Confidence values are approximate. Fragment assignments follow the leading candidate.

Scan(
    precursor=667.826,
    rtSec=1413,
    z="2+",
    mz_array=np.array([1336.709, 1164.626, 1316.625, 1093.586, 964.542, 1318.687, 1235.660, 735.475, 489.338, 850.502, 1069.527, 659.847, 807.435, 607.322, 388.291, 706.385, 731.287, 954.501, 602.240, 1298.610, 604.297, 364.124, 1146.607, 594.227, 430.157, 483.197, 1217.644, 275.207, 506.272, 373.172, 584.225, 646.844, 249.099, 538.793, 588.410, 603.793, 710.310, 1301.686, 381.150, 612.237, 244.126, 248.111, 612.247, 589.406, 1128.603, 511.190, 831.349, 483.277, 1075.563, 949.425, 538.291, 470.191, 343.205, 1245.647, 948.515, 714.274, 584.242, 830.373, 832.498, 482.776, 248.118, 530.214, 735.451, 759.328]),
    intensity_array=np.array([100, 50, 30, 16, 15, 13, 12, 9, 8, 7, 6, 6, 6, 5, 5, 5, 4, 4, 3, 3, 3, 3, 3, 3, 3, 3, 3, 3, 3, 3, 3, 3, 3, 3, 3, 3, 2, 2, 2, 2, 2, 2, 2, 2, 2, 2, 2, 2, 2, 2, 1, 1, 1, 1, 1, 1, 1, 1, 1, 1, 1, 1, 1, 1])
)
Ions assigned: b2-H2O+ at 248.111, b2-NH3+ at 249.099, y3+ at 343.205, b3-NH3+ at 364.124, b3+ at 381.150, y4+ at 506.272, b4-NH3+ at 511.190, y10++ at 603.793, y10++ iso1 at 604.297, y5+ at 607.322, b5-NH3+ at 612.237, y6+ at 706.385, y7+ at 807.435, y8+ at 954.501, y9+ at 1069.527
Proposed sequence: QHDFTVTYAPR
Match probability: 90%
Modified residues: none
Chemical formula: C60H87N17O18
Calculated mass: 1333.6415 Da
Explained intensity: 13%
From protein: TonB-dependent outer membrane receptor ChvT (chvT, A0A0H3CCA6)
Position in protein: 1039-1049
Measured neutral mass: 1333.637 Da
Termini: one end was not made by the enzyme
Order not fixed by the main ion series: A9-R11

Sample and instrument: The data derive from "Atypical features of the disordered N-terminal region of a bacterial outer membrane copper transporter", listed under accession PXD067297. Sample: Caulobacter vibrioides NA1000. The sample was digested using trypsin. Measured on timsTOF Pro.